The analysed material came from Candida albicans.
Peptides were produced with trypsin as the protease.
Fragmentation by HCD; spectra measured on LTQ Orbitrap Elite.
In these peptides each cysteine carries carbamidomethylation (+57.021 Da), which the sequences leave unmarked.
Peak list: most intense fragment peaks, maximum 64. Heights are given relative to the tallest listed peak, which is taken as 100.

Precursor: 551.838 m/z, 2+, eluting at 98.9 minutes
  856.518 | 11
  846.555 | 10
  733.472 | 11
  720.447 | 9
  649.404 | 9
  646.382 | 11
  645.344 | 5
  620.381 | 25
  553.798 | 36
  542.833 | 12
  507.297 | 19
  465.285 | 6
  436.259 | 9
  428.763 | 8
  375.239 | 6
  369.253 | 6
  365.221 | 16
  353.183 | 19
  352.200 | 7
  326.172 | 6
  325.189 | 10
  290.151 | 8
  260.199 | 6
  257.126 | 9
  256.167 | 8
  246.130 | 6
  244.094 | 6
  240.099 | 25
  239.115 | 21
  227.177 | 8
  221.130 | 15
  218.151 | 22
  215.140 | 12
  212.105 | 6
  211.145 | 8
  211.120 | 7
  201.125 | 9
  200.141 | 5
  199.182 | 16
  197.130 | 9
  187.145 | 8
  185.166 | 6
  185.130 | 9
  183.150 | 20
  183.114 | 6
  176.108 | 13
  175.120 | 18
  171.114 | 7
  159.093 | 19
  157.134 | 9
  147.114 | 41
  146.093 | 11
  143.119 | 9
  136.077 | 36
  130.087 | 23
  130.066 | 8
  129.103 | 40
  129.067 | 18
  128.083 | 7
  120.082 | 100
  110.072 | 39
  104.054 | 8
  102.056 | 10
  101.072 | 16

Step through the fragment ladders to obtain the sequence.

Neutral precursor mass: 1101.661 Da, from m/z 551.838 at charge 2+.

The y series is read from the C-terminus and starts from water plus a proton (19.018):
y1 147.114: +128.096 = K
y2 218.151: +71.037 = A
y3 365.221: +147.070 = F
y4 436.259: +71.038 = A
y5 507.297: +71.038 = A
y6 620.381: +113.084 = L/I
y7 733.472: +113.091 = L/I
y8 846.555: +113.083 = L/I
What remains between the final y ion and the whole peptide (MH+)? 256.11 = a mass that would fit Q + Q

The steps fix [256.11 Da]LLLAAFAK, where a mass stands for residues that they leave open. Mass does not tell L from I, so L stands for either.

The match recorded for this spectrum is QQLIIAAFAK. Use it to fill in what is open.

The gap of 256.11 is QQ, calculated 256.117.
Whole peptide: calculated 1101.655 Da, measured 1101.661.

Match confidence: high
Labelled peaks:
101.07 → a1+
120.08 → imm. F
129.10 → y1-H2O+
130.09 → y1-NH3+
147.11 → y1+
157.13 → internal IA-CO
185.13 → internal IA
199.18 → internal LI-CO
200.14 → y2-H2O+
201.13 → y2-NH3+
218.15 → y2+
227.18 → internal LI
239.12 → b2-H2O+
240.10 → b2-NH3+
256.17 → internal IAA
257.13 → b2+
290.15 → internal AAF
352.20 → b3-H2O+
353.18 → b3-NH3+
365.22 → y3+
369.25 → internal IIAA
436.26 → y4+
465.29 → b4-H2O+
507.30 → y5+
542.83 → precursor-H2O++
620.38 → y6+
649.40 → b6-H2O+
720.45 → b7-H2O+
733.47 → y7+
846.56 → y8+